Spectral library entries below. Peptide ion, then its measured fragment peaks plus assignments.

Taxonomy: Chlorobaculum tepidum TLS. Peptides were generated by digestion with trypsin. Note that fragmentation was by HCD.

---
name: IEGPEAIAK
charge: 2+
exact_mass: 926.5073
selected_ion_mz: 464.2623
x: [185.165, 187.071, 197.128, 200.139, 201.086, 201.123, 212.103, 215.139, 218.149, 225.098, 226.117, 237.136, 240.412, 243.134, 258.108, 273.119, 284.124, 298.140, 303.117, 305.449, 314.687, 327.167, 330.889, 331.234, 349.713, 355.161, 371.725, 395.156, 400.256, 402.272, 403.202, 403.230, 426.234, 427.244, 440.250, 442.839, 444.245, 466.193, 502.298, 539.286, 566.305, 571.320, 572.338, 601.367, 607.681, 628.368, 630.306, 635.688, 670.324, 670.671, 671.409, 685.388, 688.850, 698.419, 742.447, 769.454, 796.418, 814.430]
relInt: [7, 30, 29, 15, 8, 7, 24, 66, 15, 7, 7, 7, 7, 27, 25, 13, 9, 24, 6, 6, 9, 7, 7, 17, 57, 27, 11, 12, 8, 13, 7, 26, 9, 7, 14, 6, 43, 20, 96, 11, 14, 29, 22, 61, 7, 9, 9, 9, 7, 9, 19, 92, 8, 100, 18, 14, 13, 38]
ann: [null, null, null, "y_2-H2O", null, "y_2-NH3", null, "a_2", "y_2", null, null, null, null, "b_2", null, null, "EGP internal", "PEA internal", null, null, "y_6++", null, null, "y_3", null, "GPEA internal", null, null, null, "y_4", null, null, null, null, null, null, null, null, null, null, null, null, null, null, null, "y_6", null, null, null, null, null, "y_7", null, null, null, null, "y_8-H2O", "y_8"]
Assignment confidence: 0.99

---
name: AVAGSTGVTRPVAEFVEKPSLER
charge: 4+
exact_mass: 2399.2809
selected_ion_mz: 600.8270
x: [185.128, 187.107, 187.144, 197.128, 199.180, 201.123, 207.113, 215.139, 216.098, 227.175, 240.134, 242.150, 243.133, 245.128, 258.145, 261.156, 272.174, 298.140, 299.135, 301.170, 365.216, 374.240, 430.241, 548.252, 552.807, 553.309, 557.305, 563.795, 583.238, 583.320, 637.414, 638.686, 647.320, 658.350, 686.350, 701.382, 720.387, 729.425, 732.056, 738.065, 738.397, 744.066, 750.910, 753.443, 769.383, 776.359, 833.382, 858.468, 879.479, 908.405, 929.016, 957.529, 966.551, 988.407, 1008.048, 1055.546, 1080.577, 1104.604, 1126.585, 1273.661, 1372.719, 1373.728, 1430.718, 1501.766]
relInt: [11, 13, 9, 11, 11, 14, 11, 16, 24, 12, 32, 10, 10, 20, 11, 27, 9, 11, 9, 9, 15, 25, 21, 13, 17, 17, 21, 13, 13, 12, 9, 9, 21, 11, 10, 13, 42, 37, 9, 12, 19, 100, 10, 10, 11, 15, 16, 69, 20, 12, 19, 69, 9, 10, 17, 17, 12, 13, 36, 28, 13, 16, 9, 25]
ann: [null, null, null, "PV internal", null, "VT internal", null, "LE-CO internal", "AGS internal", null, "EK-H2O internal", "b_3", "LE internal", null, "EK internal", null, null, null, null, "y_5++", "y_6++", null, null, null, "y_9++", "y_9++ M+1", null, null, null, "y_5-H2O", null, "y_17+++", null, null, null, "y_19+++", "y_20+++", "y_6", null, null, null, "y_21+++", "y_13++", null, null, null, null, "y_7", "y_15++", null, "y_16++", "y_8", null, null, "y_18++", null, null, "y_9", null, null, null, null, null, null]
Assignment confidence: 0.99